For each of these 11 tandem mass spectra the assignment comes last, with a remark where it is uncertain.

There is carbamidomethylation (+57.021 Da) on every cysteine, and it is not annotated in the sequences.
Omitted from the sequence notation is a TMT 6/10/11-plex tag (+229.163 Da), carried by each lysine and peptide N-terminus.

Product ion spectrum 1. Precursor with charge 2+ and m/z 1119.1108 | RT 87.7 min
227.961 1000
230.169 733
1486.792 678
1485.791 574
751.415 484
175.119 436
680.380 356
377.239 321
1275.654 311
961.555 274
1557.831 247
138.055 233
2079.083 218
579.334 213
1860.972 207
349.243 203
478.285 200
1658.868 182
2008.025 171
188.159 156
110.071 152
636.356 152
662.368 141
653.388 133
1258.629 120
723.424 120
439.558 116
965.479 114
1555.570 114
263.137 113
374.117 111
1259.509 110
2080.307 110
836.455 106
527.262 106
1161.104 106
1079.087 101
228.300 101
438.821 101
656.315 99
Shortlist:
1) FTTTAPIPTLCNISLMAR selected as M+1 0.90
Chemical formula: C96[13C]4H167N24[15N]O28S2; Calculated mass: 2235.1958 Da; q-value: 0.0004; Protein match: Lethal (3) 80Fj, isoform A (l(3)80Fj, Q7PLL6); Protein's organism: Drosophila melanogaster
Peak assignments:
230.169: intact tag
1486.792: y13 M+1
1485.791: y13
751.415: b5
175.119: y1
680.380: b4
377.239: b1
1275.654: y11
961.555: b7
579.334: b3
349.243: a1
478.285: b2
662.368: b4-H2O
1258.629: y11-NH3
723.424: a5

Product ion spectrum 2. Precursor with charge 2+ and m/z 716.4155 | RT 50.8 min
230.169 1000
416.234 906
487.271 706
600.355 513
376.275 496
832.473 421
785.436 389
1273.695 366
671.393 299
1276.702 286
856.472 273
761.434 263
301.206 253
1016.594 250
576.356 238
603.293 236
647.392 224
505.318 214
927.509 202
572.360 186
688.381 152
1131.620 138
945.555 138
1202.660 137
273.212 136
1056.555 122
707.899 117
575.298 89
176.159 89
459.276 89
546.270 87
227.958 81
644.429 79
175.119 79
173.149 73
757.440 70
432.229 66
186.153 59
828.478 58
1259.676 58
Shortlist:
1) AN(+0.98)AIANAAEK 0.99
Chemical formula: C56[13C]8H108N14[15N]2O20; Calculated mass: 1430.8135 Da; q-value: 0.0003
Peak assignments:
230.169: intact tag
416.234: b2
487.271: b3
600.355: b4
376.275: y1
832.473: y6
785.436: b6
671.393: b5
856.472: b7
761.434: y5
301.206: b1
1016.594: y8
576.356: y3
647.392: y4
505.318: y2
927.509: b8
572.360: a4
1131.620: y9
945.555: y7
273.212: a1
1056.555: b9
707.899: prec-NH3++
459.276: a3
757.440: a6
828.478: a7

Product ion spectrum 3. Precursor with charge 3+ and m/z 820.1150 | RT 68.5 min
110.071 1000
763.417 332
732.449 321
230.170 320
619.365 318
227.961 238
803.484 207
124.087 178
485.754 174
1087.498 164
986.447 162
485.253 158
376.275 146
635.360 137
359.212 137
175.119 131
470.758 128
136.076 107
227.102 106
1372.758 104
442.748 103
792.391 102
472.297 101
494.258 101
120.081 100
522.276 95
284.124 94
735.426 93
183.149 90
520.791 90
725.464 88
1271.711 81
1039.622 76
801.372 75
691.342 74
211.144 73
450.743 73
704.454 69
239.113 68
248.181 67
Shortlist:
1) EYLQHSVTSGSGSGLPLLVQR selected as M+1 0.90
Chemical formula: C105[13C]4H178N29[15N]O34; Calculated mass: 2456.3226 Da; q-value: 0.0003
Peak assignments:
110.071: imm H
763.417: b4
230.170: intact tag
485.754: b6-H2O++ M+1
485.253: b6-H2O++
635.360: b3
359.212: b1
175.119: y1
136.076: imm Y
494.258: b6++
522.276: b2
735.426: a4
183.149: internal-LP-CO
725.464: y6
1039.622: y10
211.144: internal-LP
450.743: b5++

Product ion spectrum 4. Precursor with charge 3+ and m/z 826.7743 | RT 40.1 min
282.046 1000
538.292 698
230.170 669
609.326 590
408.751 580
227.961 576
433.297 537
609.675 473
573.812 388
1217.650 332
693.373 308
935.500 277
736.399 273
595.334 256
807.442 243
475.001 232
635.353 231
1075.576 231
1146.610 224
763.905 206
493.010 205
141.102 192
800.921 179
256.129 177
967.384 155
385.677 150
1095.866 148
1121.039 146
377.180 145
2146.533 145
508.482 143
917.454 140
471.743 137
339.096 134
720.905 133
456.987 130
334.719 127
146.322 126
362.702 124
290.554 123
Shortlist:
1) NKN(+0.98)GSDAAPASAGAATSDGK 0.90
2) N(+0.98)KNGSDAAPASAGAATSDGK 0.05
Chemical formula: C94[13C]12H175N26[15N]3O38; Calculated mass: 2477.2966 Da; Protein match: Coronin (coro, A0A0B4KEJ7); Protein's organism: Drosophila melanogaster
Peak assignments under the best match:
538.292: b6++
230.170: intact tag
609.326: b8++
408.751: b3++
433.297: y2
573.812: b7++
1217.650: b8
693.373: b10++
935.500: y8
736.399: y5
807.442: y6
635.353: y4
1075.576: b6
1146.610: b7
763.905: b12-NH3++
800.921: b13++
256.129: internal-PAS

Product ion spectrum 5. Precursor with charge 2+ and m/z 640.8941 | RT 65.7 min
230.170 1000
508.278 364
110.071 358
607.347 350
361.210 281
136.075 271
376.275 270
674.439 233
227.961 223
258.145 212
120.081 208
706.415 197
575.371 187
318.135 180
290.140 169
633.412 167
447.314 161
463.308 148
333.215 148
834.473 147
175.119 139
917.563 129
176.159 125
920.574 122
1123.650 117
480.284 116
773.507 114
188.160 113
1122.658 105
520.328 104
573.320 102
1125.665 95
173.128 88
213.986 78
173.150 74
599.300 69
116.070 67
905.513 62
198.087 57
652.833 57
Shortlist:
1) MFVVQAK 0.99
Chemical formula: C54[13C]8H103N11[15N]2O13S; Calculated mass: 1279.7728 Da; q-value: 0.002; Protein match: Enhancer of mRNA-decapping protein 4 homolog (Ge-1, Q9VKK1); Protein's organism: Drosophila melanogaster
Peak assignments:
230.170: intact tag
508.278: b2
607.347: b3
361.210: b1
376.275: y1
674.439: y4
120.081: imm F
706.415: b4
575.371: y3
447.314: y2
333.215: a1
834.473: b5
920.574: y6
480.284: a2
773.507: y5
905.513: b6

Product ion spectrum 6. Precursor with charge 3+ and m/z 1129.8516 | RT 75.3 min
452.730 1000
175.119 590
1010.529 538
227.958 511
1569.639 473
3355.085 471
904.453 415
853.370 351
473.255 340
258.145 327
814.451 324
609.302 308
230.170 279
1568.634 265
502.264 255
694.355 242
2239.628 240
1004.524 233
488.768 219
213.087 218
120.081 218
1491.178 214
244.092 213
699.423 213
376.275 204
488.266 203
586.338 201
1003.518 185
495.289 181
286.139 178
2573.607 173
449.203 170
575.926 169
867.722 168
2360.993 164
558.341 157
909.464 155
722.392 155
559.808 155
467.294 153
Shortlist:
1) QHFFDVLGSGSADQVPDESTADEDSAFER selected as M+2 0.90
Chemical formula: C142[13C]4H214N37[15N]O55; Calculated mass: 3384.5221 Da; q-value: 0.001; Protein match: Gelsolin (Gel, Q07171); Protein's organism: Drosophila melanogaster
Peak assignments:
452.730: b5++
175.119: y1
1569.639: y14 M+1
904.453: b5
853.370: y7
258.145: internal-LGS
609.302: y5
230.170: intact tag
1568.634: y14
502.264: b6++
1004.524: b6 M+1
120.081: imm F
1003.518: b6
495.289: b2
909.464: b15++
467.294: a2

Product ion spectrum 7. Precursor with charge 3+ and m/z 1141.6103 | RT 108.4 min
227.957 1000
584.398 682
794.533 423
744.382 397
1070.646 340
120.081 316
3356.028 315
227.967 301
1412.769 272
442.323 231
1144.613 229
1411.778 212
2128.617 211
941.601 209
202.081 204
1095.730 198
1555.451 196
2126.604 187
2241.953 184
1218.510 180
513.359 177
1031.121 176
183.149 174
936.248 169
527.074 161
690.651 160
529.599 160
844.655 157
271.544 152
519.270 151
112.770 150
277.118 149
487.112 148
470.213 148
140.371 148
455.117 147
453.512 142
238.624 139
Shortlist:
1) LVAAPLFELYDNSQGYGPIISSLPQALCR selected as M+1 0.85
Chemical formula: C153[13C]4H246N37[15N]O45S; Calculated mass: 3420.7955 Da; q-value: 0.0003; Protein match: Cleavage and polyadenylation specificity factor subunit 5 (Cpsf5, Q0E8G6); Protein's organism: Drosophila melanogaster
Peak assignments:
584.398: b4
794.533: b6
744.382: y6
1070.646: b8
120.081: imm F
1412.769: y13 M+1
442.323: b2
1144.613: y10
1411.778: y13
941.601: b7
513.359: b3
519.270: y4

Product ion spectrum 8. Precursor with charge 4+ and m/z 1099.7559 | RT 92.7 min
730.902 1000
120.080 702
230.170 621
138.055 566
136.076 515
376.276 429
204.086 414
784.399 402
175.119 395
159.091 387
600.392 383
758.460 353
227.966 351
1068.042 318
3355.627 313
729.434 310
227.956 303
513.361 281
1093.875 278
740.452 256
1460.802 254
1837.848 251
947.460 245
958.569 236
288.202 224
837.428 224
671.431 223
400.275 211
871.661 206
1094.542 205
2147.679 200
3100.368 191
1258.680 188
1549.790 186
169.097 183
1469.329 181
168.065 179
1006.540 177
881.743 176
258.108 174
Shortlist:
1) TGVLASLSQQNLVDCADDYGNM(+15.99)GCDGGFQEYGFEYIR selected as M+1 0.45
2) TGVLASLSQQNLVDCADDYGN(+0.98)M(+15.99)GCDGGFQEYGFEYIR 0.05
Peak assignments under the best match:
120.080: imm F
230.170: intact tag
136.076: imm Y
784.399: y6
175.119: y1
600.392: b4
758.460: b6
740.452: b6-H2O
947.460: y7
958.569: b8
288.202: y2
671.431: b5

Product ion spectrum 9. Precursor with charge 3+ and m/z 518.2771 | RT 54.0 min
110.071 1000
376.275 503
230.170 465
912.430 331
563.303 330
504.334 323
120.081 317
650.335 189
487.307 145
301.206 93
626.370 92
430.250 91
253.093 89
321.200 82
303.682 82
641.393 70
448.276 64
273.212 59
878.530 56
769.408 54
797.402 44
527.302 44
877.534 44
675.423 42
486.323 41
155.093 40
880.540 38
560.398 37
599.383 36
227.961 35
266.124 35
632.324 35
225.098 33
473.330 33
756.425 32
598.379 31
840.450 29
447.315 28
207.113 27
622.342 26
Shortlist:
1) AFN(+0.98)SFDHQK 0.99
Chemical formula: C65[13C]8H107N15[15N]2O20; Calculated mass: 1551.8087 Da; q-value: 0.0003
Peak assignments:
110.071: imm H
376.275: y1
230.170: intact tag
912.430: b6
563.303: b3
504.334: y2
120.081: imm F
650.335: b4
487.307: y2-NH3
301.206: b1
253.093: internal-DH
321.200: y3++
641.393: y3
448.276: b2
273.212: a1
769.408: a5
797.402: b5
486.323: y2-H2O
266.124: internal-HQ
632.324: b4-H2O
225.098: internal-DH-CO
756.425: y4
622.342: a4

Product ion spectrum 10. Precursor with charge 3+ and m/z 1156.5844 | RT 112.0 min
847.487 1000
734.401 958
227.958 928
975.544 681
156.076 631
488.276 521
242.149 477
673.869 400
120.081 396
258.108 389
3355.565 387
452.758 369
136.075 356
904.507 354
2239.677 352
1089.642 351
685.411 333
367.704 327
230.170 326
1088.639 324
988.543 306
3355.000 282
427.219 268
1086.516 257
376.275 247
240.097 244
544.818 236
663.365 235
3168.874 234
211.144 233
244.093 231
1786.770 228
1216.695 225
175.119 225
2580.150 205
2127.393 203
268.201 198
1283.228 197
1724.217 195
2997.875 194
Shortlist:
1) FQSAAIGALQEASEAYLVGLFEDTNLCAIH 0.90
Chemical formula: C152[13C]4H240N37[15N]O49S; Calculated mass: 3466.7282 Da; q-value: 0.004; Protein match: Histone H3.3A (His3.3A, C0HL66); Protein's organism: Drosophila melanogaster
Peak assignments:
847.487: b6
734.401: b5
975.544: b8
156.076: y1
242.149: internal-AIG
120.081: imm F
136.075: imm Y
904.507: b7
230.170: intact tag
663.365: b4
1216.695: b10

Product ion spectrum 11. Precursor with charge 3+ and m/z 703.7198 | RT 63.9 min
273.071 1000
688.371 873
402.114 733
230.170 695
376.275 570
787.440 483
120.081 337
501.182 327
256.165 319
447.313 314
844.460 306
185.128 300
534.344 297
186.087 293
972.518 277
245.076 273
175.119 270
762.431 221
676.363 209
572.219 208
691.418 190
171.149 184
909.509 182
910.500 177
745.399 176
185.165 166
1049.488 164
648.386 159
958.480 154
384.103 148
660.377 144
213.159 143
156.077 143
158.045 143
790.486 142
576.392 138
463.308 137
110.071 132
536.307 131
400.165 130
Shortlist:
1) IESEVGQQVFNNSAK selected as M+1 0.99
Chemical formula: C86[13C]8H152N22[15N]2O30; Calculated mass: 2107.1315 Da; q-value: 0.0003; Protein match: Karst, isoform E (kst, A8JNJ6); Protein's organism: Drosophila melanogaster
Peak assignments:
688.371: b4
230.170: intact tag
376.275: y1
787.440: b5
120.081: imm F
447.313: y2
844.460: b6
534.344: y3
972.518: b7
762.431: y5
745.399: y5-NH3
648.386: y4
660.377: a4

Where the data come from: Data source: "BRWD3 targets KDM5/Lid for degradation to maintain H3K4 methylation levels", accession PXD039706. Organism: Drosophila melanogaster. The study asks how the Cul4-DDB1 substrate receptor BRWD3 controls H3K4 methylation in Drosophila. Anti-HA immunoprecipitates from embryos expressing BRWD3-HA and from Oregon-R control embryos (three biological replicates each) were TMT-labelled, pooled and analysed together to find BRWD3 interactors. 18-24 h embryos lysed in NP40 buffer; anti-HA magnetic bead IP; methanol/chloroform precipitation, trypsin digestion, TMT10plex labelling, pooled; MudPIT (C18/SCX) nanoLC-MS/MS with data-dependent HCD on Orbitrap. Experimental condition: material: embryos; time: 18-24 h after egg laying; extract: anti-HA immunoprecipitation; mixed conditions: BRWD3-HA IP and Oregon-R control IP, 3 replicates each. Proteolytic enzyme: trypsin. Fragmentation: HCD; instrument: Orbitrap Fusion.